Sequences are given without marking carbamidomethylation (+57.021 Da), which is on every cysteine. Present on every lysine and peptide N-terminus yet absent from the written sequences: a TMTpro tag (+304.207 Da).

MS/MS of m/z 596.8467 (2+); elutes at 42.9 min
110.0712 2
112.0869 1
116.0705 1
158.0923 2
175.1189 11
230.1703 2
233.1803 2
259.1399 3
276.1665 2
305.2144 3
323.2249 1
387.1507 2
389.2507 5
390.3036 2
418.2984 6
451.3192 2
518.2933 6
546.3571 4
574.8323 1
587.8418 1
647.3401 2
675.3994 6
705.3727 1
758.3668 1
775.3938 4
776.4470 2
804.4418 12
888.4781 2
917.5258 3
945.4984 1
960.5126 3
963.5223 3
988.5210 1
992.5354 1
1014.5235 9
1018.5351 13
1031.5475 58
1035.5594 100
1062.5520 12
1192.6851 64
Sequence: IQEELTR
Confidence: low, 55%
Could also be: LQEELTR - low, 40%
Mass alone cannot separate the I and L versions.
Observed mass: 1191.679 Da
Assignments (first sequence):
m/z 175.1189: y1
m/z 276.1665: y2
m/z 389.2507: y3
m/z 518.2933: y4
m/z 647.3401: y5
m/z 775.3938: y6
m/z 418.2984: b1
m/z 546.3571: b2
m/z 675.3994: b3
m/z 804.4418: b4
m/z 917.5258: b5
m/z 158.0923: y1-17
m/z 259.1399: y2-17
m/z 758.3668: y6-17
m/z 390.3036: a1
m/z 776.4470: a4
m/z 587.8418: precursor-18^2+
m/z 1192.6851: precursor
m/z 112.0869: R-17 immonium
m/z 305.2144: cleaved tag

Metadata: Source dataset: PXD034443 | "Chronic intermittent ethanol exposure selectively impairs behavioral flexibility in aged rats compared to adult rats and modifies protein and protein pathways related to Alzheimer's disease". Biological source: Rattus norvegicus. Proteins were digested with trypsin. The spectra were recorded on Q Exactive HF.